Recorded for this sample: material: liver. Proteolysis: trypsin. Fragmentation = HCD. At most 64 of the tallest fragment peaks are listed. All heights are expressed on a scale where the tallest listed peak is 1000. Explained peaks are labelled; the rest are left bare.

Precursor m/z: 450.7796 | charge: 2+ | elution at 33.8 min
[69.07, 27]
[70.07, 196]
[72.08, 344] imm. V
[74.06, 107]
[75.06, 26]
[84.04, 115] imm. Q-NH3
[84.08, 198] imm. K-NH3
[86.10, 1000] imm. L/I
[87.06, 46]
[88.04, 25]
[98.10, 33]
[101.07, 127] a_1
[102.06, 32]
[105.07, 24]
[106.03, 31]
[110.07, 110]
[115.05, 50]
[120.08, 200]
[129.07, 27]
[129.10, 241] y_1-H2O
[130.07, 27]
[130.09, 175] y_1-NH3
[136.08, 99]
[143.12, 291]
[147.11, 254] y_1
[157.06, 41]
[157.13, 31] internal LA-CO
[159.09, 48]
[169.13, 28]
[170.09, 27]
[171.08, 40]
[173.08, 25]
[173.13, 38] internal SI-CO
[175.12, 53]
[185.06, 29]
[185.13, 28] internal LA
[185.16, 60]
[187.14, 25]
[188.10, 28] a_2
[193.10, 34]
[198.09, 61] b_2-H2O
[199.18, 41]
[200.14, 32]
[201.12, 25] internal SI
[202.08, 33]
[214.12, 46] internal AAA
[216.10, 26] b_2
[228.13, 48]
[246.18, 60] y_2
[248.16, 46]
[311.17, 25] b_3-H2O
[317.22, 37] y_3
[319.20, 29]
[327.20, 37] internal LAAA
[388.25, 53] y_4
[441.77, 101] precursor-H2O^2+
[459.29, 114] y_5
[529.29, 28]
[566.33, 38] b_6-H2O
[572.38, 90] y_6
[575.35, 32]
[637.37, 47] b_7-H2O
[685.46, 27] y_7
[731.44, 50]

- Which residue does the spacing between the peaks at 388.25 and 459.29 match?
  The gap comes to 71.04. The residue that fits is alanine (A), residue mass 71.04.

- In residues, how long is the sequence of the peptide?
  Peptide length = 9 residues.

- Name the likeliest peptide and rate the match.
  QSILAAAVK 99%

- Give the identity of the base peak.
  That peak, m/z 86.10, is imm. L/I: the immonium ion of leucine or isoleucine.

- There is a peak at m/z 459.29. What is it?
  For m/z 459.29, the assignment is y_5: the last 5 residues (AAAVK), charge 1+.

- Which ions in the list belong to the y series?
  y1, y2, y3, y4, y5, y6 and y7.